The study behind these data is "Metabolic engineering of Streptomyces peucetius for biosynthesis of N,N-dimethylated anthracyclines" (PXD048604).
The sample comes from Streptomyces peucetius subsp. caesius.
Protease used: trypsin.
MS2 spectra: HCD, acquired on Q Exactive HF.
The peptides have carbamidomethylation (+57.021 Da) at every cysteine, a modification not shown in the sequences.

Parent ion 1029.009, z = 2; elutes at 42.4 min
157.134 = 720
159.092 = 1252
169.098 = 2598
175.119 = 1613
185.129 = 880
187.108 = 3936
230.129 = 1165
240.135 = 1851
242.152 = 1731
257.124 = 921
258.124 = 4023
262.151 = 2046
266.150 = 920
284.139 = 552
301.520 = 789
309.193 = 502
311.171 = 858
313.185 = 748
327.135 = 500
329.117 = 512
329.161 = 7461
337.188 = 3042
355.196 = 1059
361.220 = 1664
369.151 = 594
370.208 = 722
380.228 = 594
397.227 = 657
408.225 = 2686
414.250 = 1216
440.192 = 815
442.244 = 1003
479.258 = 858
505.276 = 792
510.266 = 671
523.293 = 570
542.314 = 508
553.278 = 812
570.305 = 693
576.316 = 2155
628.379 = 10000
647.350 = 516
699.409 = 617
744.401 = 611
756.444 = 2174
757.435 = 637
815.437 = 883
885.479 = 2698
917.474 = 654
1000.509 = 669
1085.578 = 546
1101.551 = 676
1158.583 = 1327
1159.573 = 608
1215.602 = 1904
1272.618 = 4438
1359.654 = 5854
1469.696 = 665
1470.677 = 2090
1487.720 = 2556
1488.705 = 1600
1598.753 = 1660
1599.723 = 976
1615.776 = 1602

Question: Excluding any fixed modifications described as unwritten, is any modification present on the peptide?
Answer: No, none.

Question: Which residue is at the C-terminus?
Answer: Arginine, symbol R.

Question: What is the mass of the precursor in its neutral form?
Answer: The m/z less the proton mass (1.00728), all multiplied by 2, is 2056.003 Da.

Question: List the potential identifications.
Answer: WAALQQSGGGTDEGAPGLVSR
Assignment confidence: very high
Other candidates: none

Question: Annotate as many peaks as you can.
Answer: 157.134 internal AL-CO; 159.092 Imm-W; 169.098 internal AP; 175.119 y1; 185.129 internal AL; 187.108 internal VS; 230.129 a2; 242.152 internal LQ; 257.124 internal QQ; 258.124 b2; 262.151 y2; 313.185 internal ALQ; 329.161 b3; 361.220 y3; 370.208 internal LQQ; 414.250 a4; 442.244 b4; 553.278 b5-NH3; 570.305 b5; 628.379 y6; 699.409 y7; 756.444 y8; 885.479 y9; 1000.509 y10; 1101.551 y11; 1158.583 y12; 1215.602 y13; 1272.618 y14; 1359.654 y15; 1469.696 y16-H2O; 1470.677 y16-NH3; 1487.720 y16; 1598.753 y17-NH3; 1615.776 y17

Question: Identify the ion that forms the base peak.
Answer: Peak at m/z 628.379, assigned y6: the last 6 residues (PGLVSR), charge 1+.

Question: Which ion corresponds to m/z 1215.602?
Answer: The peak at m/z 1215.602 is the ion y13, which here means the last 13 residues (GGTDEGAPGLVSR), charge 1+.